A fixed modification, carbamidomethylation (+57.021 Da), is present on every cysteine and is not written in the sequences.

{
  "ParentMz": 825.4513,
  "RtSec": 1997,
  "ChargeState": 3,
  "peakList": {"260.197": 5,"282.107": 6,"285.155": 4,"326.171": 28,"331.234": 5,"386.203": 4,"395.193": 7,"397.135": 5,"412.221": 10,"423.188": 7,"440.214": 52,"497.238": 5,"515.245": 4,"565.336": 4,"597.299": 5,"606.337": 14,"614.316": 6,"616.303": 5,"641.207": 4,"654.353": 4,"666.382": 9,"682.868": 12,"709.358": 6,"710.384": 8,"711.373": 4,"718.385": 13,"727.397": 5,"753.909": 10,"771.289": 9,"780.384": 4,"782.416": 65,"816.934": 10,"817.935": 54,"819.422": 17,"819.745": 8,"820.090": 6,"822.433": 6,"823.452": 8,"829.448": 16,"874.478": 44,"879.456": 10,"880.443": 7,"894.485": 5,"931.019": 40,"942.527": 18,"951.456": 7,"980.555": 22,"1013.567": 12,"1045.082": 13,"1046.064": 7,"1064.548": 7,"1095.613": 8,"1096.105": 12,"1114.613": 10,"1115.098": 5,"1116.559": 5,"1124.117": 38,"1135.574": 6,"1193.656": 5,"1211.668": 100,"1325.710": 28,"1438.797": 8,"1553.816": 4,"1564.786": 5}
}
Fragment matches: 654.353 -> y12²⁺; 682.868 -> y13²⁺ +G; 718.385 -> y14²⁺ +A; 753.909 -> y15²⁺ +A; 782.416 -> y16²⁺ +G; 817.935 -> y17²⁺ +A; 874.478 -> y18²⁺ +L; 931.019 -> y19²⁺ +L; 980.555 -> y20²⁺ +V; 1045.082 -> y21²⁺ +E; 1095.613 -> y22²⁺ +T; 1124.117 -> y23²⁺ +G; 285.155 -> b3 +NLG; 386.203 -> b4 +T; 515.245 -> b5 +E; 614.316 -> b6 +V; 727.397 -> b7 +L; 1115.098 -> y23-H2O²⁺; 497.238 -> b5-H2O; 597.299 -> b6-NH3; 710.384 -> b7-NH3; 823.452 -> b8-NH3; 894.485 -> b9-NH3; 1096.105 -> y22²⁺ 13C
Proposed sequence: NLGTEVLLAGAAGEGGLLPRPPSER, probability 99%
Cleavages seen: 12 of 24
From protein: Non-ribosomal peptide synthetase/polyketide synthase (MXAN_3779, Q1D5W2)
Precursor neutral mass: 2473.332 Da

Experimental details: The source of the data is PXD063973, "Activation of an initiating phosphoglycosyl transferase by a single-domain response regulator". In terms of species, the sample is from Myxococcus xanthus DK 1622. The sample: strain: DK1622 background; material: cells. The enzyme used for digestion was trypsin. Recorded with HCD fragmentation (instrument: Orbitrap Exploris 480).